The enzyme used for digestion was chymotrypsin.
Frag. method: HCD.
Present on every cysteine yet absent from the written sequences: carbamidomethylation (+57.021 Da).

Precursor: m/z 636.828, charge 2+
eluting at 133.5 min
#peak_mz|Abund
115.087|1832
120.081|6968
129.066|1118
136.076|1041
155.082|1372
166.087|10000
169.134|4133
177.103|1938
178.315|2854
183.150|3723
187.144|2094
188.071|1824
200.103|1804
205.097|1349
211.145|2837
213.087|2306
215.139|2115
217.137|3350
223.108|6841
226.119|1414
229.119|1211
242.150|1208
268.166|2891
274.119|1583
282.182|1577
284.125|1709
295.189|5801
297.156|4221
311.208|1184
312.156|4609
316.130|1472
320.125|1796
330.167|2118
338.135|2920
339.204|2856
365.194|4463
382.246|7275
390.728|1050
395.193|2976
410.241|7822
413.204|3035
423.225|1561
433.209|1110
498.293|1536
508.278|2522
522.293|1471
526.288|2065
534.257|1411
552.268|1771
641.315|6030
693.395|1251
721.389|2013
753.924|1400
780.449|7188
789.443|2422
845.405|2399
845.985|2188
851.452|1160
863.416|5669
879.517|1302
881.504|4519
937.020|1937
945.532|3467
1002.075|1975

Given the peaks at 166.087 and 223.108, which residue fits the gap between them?
The match is glycine (G): gap 57.021, residue mass 57.021.

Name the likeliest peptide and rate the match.
AGAPLPN(deam)VTLDGF
Estimated probability: 90%

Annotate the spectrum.
120.081 [imm. F]; 129.066 [b2]; 166.087 [y1]; 200.103 [b3]; 205.097 [y2-H2O]; 223.108 [y2]; 226.119 [internal GAP]; 282.182 [internal APL]; 297.156 [b4]; 312.156 [internal PN(deam)V]; 320.125 [y3-H2O]; 330.167 [internal TLD]; 338.135 [y3]; 339.204 [internal GAPL]; 382.246 [a5]; 410.241 [b5]; 413.204 [internal PN(deam)VT]; 423.225 [internal PLPN(deam)]; 433.209 [y4-H2O]; 522.293 [internal PLPN(deam)V]; 526.288 [internal PN(deam)VTL]; 534.257 [y5-H2O]; 552.268 [y5]; 641.315 [internal PN(deam)VTLD]; 693.395 [a8]; 721.389 [b8]; 845.405 [y8-H2O]; 863.416 [y8]

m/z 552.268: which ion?
The signal at m/z 552.268 corresponds to y5, namely the last 5 residues (TLDGF), charge 1+.

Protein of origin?
Arylsulfatase A (ARSA, P15289), residues 344 to 356.

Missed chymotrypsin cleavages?
1, namely after L10.

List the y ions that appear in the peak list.
y1, y2, y3, y5 and y8.